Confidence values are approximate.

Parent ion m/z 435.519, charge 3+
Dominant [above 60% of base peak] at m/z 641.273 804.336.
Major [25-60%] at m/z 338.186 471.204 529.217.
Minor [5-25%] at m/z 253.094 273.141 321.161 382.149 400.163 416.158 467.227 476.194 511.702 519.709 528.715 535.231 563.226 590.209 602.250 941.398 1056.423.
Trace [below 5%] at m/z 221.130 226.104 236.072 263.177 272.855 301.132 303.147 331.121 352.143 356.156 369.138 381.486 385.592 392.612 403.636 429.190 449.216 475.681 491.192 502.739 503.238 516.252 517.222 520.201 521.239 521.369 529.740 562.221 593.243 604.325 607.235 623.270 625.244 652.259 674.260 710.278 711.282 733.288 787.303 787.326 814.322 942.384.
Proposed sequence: TFDHYC(+71.04)EYR
Probability: 99%
Modified residues: propionamide on C6; Monoisotopic mass: 1303.5292 Da; Intensity explained: 64%; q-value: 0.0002; Species: Homo sapiens; Precursor neutral mass: 1303.535 Da; Stretches of unproven order: Y8-R9
Interpreted peaks: {"y2": 338.186, "y3": 467.227, "y4": 641.273, "y5": 804.336, "y6": 941.398, "y6²⁺": 471.204, "y7": 1056.423, "y7²⁺": 528.715, "y8²⁺": 602.250, "y3-H2O": 449.216, "y7-H2O²⁺": 519.709, "y7-NH3²⁺": 520.201, "y8-H2O²⁺": 593.243, "a2": 221.130, "internal-DH": 253.094, "internal-HY": 301.132, "internal-FDH": 400.163, "internal-DHY": 416.158, "internal-FDHY": 563.226}

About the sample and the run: The material is from Homo sapiens. Sample conditions: material: cerebral cortex; clinical group: chronic traumatic encephalopathy; extract: sarkosyl-insoluble fraction. Proteolysis: trypsin. Note that the instrument was timsTOF Pro.